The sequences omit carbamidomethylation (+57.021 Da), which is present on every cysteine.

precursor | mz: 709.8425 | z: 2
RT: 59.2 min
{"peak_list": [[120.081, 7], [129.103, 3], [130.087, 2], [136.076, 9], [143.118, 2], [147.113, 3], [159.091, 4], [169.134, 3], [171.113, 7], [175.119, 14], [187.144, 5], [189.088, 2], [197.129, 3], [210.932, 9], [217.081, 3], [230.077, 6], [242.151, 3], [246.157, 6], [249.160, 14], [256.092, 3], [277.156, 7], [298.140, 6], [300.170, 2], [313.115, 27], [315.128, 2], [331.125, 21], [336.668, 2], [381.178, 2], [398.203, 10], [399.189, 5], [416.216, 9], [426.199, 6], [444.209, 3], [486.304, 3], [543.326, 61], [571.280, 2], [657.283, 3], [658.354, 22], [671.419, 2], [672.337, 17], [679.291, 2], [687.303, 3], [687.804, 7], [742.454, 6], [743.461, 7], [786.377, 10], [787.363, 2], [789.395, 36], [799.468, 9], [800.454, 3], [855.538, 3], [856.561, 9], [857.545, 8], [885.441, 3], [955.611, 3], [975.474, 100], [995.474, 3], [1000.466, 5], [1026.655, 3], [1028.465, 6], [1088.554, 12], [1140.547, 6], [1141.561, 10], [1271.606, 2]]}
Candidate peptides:
* GGDTIWMDGPLTR	0.99
Modifications: none | Monoisotopic mass: 1417.6660 Da | Precursor mass error: +3.1 ppm | Intensity explained: 57% | Bonds covered: 8 of 12 | Species: Brucella abortus | Observed mass: 1417.670 Da | Residues whose order the peaks leave open: G1-D3, P10-T12
Ions assigned:
imm W	159.091
y1+	175.119
internal DT-CO	189.088
internal DT	217.081
b3+	230.077
internal IW	300.170
b4-H2O+	313.115
b4+	331.125
a5+	416.216
b5-H2O+	426.199
b5+	444.209
y4+	486.304
y5+	543.326
y6+	658.354
y7+	789.395
y8+	975.474
y9+	1088.554

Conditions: The sample was obtained from Brucella abortus. Sample details: strain: 104-M; material: cells. Proteolysis was carried out with trypsin. The data come from Q Exactive.